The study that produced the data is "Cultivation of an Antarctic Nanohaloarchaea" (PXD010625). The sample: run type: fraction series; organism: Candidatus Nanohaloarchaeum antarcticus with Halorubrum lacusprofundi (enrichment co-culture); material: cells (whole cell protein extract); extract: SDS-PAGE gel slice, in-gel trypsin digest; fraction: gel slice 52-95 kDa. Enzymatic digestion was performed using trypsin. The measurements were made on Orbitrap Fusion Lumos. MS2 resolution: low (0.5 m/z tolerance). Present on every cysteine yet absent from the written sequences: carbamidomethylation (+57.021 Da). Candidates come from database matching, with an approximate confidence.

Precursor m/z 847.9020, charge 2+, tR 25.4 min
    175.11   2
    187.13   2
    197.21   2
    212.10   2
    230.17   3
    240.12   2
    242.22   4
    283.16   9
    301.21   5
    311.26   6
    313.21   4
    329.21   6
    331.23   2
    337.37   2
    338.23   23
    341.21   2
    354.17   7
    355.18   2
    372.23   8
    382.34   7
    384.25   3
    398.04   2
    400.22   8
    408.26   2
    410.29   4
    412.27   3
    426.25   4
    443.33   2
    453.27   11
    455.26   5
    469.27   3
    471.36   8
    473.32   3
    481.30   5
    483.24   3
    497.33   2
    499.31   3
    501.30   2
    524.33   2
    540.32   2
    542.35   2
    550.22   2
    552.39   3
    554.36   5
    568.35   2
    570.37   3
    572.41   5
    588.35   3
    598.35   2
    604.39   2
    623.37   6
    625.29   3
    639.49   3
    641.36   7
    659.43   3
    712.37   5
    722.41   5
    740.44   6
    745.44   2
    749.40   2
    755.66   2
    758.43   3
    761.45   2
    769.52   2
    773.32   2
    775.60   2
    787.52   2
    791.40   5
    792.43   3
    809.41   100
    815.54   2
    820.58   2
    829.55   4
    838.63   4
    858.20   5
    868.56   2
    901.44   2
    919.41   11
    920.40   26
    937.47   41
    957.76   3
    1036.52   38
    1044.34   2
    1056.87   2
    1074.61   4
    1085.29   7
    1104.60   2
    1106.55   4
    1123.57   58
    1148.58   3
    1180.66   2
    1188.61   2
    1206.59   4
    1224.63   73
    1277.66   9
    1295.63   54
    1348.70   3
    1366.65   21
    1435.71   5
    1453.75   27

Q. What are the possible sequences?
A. {"AAVSAATSVQPSGDDYR": 0.99}

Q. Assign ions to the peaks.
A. 338.23 y2; 568.35 y4; 625.29 y5; 712.37 y6; 809.41 y7; 937.47 y8; 469.27 y8++; 1036.52 y9; 1123.57 y10; 1224.63 y11; 1295.63 y12; 1366.65 y13; 1453.75 y14; 242.22 b3; 329.21 b4; 400.22 b5; 471.36 b6; 572.41 b7; 659.43 b8; 758.43 b9; 550.22 y4-H2O; 791.40 y7-H2O; 919.41 y8-H2O; 920.40 y8-NH3; 1106.55 y10-NH3; 1206.59 y11-H2O; 1277.66 y12-H2O; 1348.70 y13-H2O; 1435.71 y14-H2O; 311.26 b4-H2O; 382.34 b5-H2O; 554.36 b7-H2O; 641.36 b8-H2O; 740.44 b9-H2O; 868.56 b10-H2O; 301.21 a4; 372.23 a5; 443.33 a6; 453.27 y3 or b6-H2O

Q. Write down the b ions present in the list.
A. b3, b4, b5, b6, b7, b8 and b9.

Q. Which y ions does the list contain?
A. y2, y4, y5, y6, y7, y8, y9, y10, y11, y12, y13 and y14.

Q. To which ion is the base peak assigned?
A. Identity of m/z 809.41: y7 - the last 7 residues (PSGDDYR), charge 1+.

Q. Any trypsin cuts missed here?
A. It has none.